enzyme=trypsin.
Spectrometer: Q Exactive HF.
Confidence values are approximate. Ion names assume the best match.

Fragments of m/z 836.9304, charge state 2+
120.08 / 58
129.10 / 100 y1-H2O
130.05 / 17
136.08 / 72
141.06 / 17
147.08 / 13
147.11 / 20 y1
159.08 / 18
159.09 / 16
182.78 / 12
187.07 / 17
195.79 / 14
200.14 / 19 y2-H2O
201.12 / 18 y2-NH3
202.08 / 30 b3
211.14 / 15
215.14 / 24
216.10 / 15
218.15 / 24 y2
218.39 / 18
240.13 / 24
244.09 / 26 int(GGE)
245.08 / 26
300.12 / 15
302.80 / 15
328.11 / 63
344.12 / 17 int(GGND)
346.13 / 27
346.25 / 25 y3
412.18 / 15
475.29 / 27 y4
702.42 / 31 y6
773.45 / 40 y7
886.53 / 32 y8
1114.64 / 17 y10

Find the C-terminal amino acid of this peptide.
K (lysine).

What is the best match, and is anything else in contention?
SGGEGGNDILANIEKAK [99%]